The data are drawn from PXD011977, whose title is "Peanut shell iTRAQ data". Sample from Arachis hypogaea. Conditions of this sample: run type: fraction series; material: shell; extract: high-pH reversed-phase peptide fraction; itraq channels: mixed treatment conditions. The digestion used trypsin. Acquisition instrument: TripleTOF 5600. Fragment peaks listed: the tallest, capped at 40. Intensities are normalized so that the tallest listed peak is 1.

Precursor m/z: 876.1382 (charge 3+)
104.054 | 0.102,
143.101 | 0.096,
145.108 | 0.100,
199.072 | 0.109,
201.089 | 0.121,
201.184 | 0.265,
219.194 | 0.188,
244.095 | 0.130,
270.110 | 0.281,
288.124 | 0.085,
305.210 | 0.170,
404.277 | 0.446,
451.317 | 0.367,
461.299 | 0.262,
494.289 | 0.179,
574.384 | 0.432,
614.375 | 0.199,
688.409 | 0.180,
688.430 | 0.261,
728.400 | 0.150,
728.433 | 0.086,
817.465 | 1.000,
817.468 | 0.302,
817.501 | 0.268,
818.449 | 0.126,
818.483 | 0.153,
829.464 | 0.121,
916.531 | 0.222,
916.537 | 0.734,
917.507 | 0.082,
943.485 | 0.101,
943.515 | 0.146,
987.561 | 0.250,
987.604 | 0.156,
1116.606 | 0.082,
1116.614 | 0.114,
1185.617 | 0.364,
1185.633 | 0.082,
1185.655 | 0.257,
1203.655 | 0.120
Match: (itraq8)-VGINEVAESMMAFNTNYK(itraq8)
Certainty: confident
Next best: none
Mods: an iTRAQ 8-plex tag on the N-terminus and an iTRAQ 8-plex tag on K18 | Monoisotopic mass: 2625.3392 Da | Precursor mass error: +20.4 ppm | Intensity explained: 47% | Bond coverage: 14 of 17 | Neutral mass: 2625.393 Da | Stretches of unproven order: M10-F13
Peak assignments:
m/z 451.317: y1 +K(itraq8)
m/z 614.375: y2 +Y
m/z 728.433: y3 +N
m/z 829.464: y4 +T
m/z 943.515: y5 +N
m/z 404.277: b1 +(itraq8)-V
m/z 461.299: b2 +G
m/z 574.384: b3 +I
m/z 688.430: b4 +N
m/z 817.468: b5 +E
m/z 916.537: b6 +V
m/z 987.561: b7 +A
m/z 1116.614: b8 +E
m/z 1203.655: b9 +S
m/z 1185.633: b9-H2O
m/z 104.054: immonium M
m/z 305.210: cleaved tag